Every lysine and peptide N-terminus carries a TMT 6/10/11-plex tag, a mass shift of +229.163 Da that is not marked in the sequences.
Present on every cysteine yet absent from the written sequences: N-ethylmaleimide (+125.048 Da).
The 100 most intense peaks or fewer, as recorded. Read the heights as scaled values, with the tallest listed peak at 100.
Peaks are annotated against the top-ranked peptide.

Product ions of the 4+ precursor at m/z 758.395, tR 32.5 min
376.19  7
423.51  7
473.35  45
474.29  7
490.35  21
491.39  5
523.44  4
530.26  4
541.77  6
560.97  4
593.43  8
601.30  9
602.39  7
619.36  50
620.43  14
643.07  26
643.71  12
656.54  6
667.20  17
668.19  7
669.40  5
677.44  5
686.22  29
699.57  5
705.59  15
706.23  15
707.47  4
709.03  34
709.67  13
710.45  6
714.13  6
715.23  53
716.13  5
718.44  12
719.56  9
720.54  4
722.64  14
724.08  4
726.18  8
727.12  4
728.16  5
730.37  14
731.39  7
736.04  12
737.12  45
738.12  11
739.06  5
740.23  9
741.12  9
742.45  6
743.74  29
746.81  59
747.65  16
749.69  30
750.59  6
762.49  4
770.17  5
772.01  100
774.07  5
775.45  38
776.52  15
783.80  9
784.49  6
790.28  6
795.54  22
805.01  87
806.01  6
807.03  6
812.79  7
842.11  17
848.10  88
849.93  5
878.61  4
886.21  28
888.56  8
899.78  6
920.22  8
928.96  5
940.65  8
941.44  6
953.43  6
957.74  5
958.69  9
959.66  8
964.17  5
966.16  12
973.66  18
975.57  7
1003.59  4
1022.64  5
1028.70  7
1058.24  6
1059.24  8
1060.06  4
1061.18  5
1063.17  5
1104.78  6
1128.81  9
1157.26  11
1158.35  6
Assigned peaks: 376.19 y1 | 490.35 y2 | 619.36 y3 | 718.44 y4 | 775.45 y5 | 888.56 y6 | 975.57 y7 | 849.93 y14^2 | 686.22 b14^3 | 1128.81 b16^2 | 1157.26 b17^2 | 772.01 b17^3 | 805.01 b18^3 | 848.10 b19^3 | 601.30 y3-H2O | 715.23 b15^3 or b8^2 | 491.39 y2 M+1 | 620.43 y3 M+1 | 776.52 y5 M+1
Top hit: EKENPEFPHGGMDESLGVENK
Match probability: 99%
Calculated mass: 3029.5373 Da
Bonds covered: 8 of 20

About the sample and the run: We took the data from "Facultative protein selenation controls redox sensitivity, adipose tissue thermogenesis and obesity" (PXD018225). The analysed material came from Mus musculus. Protein digestion was performed with trypsin. The instrument in this experiment was LTQ Orbitrap Velos; ions were fragmented by CID. Fragment m/z values are accurate only to about 0.5.